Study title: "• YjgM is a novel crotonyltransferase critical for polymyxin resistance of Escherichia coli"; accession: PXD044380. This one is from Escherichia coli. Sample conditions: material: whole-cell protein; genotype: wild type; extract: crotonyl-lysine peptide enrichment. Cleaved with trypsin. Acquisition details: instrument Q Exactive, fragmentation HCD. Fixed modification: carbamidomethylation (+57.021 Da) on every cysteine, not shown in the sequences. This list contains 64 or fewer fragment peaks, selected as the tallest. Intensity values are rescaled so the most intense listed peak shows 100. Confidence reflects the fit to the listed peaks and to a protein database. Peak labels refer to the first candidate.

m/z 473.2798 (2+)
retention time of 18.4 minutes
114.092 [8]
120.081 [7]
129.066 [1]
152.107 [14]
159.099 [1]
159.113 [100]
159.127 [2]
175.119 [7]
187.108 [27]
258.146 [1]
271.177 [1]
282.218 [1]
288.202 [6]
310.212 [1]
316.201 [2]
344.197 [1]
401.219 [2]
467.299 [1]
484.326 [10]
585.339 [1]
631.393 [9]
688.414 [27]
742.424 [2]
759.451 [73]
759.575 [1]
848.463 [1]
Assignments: 175.119 y1, 288.202 y2, 484.326 y3, 631.393 y4, 316.201 y4++, 688.414 y5, 759.451 y6, 187.108 b2, 258.146 b3, 271.177 y2-NH3, 467.299 y3-NH3, 742.424 y6-NH3, 159.113 a2, 129.066 internal AG, 282.218 internal K[+68.0262]I-CO, 310.212 internal K[+68.0262]I, 344.197 internal FK[+68.0262], 401.219 internal GFK[+68.0262], 120.081 imm. F
Candidate: SVAGFK[+68.0262]IR, 99%
Modified residues: crotonylation on K6 | Calculated mass: 944.5444 Da | Precursor error: +0.7 ppm | Matched intensity: 91% | From protein: Large ribosomal subunit protein uL5 (rplE, P62401) | Protein positions: 73-80 | Precursor neutral mass: 944.545 Da | Order taken from the database: S1-V2